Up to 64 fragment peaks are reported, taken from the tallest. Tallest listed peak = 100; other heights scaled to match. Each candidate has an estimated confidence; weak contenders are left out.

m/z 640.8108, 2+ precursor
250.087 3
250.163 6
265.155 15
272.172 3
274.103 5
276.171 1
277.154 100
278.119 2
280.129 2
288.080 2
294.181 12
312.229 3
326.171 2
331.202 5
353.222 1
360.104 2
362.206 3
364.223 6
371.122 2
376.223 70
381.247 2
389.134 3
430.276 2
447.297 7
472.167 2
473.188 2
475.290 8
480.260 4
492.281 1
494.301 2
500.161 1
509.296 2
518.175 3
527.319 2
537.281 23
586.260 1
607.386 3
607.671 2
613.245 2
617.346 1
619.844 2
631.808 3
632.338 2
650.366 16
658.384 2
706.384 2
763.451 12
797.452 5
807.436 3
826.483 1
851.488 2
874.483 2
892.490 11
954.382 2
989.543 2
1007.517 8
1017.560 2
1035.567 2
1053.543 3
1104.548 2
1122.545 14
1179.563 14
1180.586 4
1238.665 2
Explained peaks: [(294.181, "y2"), (480.260, "y3"), (537.281, "y4"), (650.366, "y5"), (763.451, "y6"), (892.490, "y7"), (1007.517, "y8"), (1122.545, "y9"), (1179.563, "y10"), (274.103, "b3"), (389.134, "b4"), (518.175, "b5"), (276.171, "y2-H2O"), (277.154, "y2-NH3"), (874.483, "y7-H2O"), (371.122, "b4-H2O"), (500.161, "b5-H2O"), (613.245, "b6-H2O"), (631.808, "precursor-H2O^2+"), (288.080, "int GN(deam)D"), (360.104, "int N(deam)DE"), (473.188, "int N(deam)DEL")]
Candidate peptides: {"TGN(deam)DELLGWFK": "99%"}
Mods: deamidation on N3
Chemical formula: C59H85N13O19
Calculated mass: 1279.6085 Da
Intensity explained: 56%
From protein: Antifreeze protein (MXAN_5582, Q1D0V2)
Residues: 150-160
Species: Myxococcus xanthus
Measured neutral mass: 1279.607 Da
Residues the ladder does not order: F10-K11

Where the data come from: Species sampled: Myxococcus xanthus DK 1622. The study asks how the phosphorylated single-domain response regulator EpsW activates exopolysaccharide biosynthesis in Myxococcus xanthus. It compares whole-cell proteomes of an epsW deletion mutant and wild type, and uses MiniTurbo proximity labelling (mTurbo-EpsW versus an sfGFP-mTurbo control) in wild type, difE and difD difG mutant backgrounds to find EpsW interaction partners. Proteins were digested with trypsin. Acquisition: HCD on Orbitrap Exploris 480.